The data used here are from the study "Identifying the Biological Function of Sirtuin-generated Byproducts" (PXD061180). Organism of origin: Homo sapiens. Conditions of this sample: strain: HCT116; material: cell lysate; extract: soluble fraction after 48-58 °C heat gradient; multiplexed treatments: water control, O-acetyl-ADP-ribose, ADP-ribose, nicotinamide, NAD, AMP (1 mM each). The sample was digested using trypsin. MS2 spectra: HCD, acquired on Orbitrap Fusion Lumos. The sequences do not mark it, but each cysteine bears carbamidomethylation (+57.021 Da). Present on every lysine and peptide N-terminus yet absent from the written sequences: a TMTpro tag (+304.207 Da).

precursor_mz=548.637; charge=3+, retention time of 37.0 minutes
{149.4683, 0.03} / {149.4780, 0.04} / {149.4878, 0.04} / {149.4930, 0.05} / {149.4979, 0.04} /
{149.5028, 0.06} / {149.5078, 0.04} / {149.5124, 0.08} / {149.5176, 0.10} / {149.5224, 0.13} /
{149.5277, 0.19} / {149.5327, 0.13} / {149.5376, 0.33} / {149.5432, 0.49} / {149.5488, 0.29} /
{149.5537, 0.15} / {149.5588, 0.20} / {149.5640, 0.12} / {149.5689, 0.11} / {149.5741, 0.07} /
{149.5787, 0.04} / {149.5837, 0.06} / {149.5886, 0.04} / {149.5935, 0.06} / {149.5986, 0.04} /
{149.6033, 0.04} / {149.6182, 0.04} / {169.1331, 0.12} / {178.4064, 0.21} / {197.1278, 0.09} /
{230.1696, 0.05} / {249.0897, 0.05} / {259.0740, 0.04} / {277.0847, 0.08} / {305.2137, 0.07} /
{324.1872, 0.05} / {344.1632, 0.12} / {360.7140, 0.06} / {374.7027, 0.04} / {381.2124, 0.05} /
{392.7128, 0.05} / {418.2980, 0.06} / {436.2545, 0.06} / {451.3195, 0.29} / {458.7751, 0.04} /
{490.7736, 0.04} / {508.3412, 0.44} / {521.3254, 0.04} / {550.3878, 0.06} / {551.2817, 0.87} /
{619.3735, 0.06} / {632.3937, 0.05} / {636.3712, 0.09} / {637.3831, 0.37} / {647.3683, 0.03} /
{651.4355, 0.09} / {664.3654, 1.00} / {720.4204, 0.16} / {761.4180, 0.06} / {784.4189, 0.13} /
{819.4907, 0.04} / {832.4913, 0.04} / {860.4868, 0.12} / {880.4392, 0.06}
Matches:
1. MDIPVM(ox)EGK (99%)
Chemical formula: C59[13C]14H124N12[15N]4O21S2 | Monoisotopic mass: 1642.8919 Da | Intensity explained: 54% | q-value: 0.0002 | Precursor neutral mass: 1642.889 Da | Residues the ladder does not order: none
What each peak is:
int(PV-CO) 169.1331
int(PV) 197.1278
int(M(ox)E-CO) 249.0897
int(M(ox)E-H2O) 259.0740
int(M(ox)E) 277.0847
cleaved tag 305.2137
int(PVM(ox)) 344.1632
y4-CH4SO++ 360.7140
y4++ 392.7128
b1 436.2545
y1 451.3195
y6-CH4SO++ 458.7751
y6++ 490.7736
y2 508.3412
b2 551.2817
y3-H2O 619.3735
a3 636.3712
y3 637.3831
b3 664.3654
y4-CH4SO 720.4204
b4 761.4180
y4 784.4189
y5-CH4SO 819.4907
a5 832.4913
b5 860.4868